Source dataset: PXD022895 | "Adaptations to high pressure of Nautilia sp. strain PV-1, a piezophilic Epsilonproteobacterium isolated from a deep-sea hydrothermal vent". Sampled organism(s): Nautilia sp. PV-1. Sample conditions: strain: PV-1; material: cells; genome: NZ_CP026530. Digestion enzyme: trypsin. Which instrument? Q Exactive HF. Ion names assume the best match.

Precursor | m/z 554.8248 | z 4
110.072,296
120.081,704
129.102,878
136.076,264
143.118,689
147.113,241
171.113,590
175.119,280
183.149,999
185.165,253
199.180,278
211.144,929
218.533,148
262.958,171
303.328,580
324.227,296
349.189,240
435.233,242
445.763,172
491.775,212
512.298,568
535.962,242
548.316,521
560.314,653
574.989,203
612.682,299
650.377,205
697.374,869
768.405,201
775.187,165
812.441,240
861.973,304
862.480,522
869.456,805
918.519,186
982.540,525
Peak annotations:
175.119,y1 +R
560.314,y5
697.374,y6 +H
349.189,y6++
768.405,y7 +A
869.456,y8 +T
435.233,y8++
982.540,y9 +I
491.775,y9++
548.316,y10++ +L
812.441,y15++
861.973,y16++ +V
574.989,y16+++
918.519,y17++ +L
612.682,y17+++
650.377,y18+++ +L
512.298,y19++++ +P
171.113,b2 +VA
143.118,a2
183.149,internal PL-CO
211.144,internal PL
324.227,internal PLL
110.072,imm(H)
862.480,y16++ iso1
Ranking:
- VAPLLVEGKDVLITAHGNTIR (0.99)
Mods: none; Chemical formula: C99H170N28O29; Precursor error: +0.6 ppm; Intensity explained: 73%; Bonds covered: 12 of 20; Order not fixed by the main ion series: V1-A2, E7-V11, G17-I20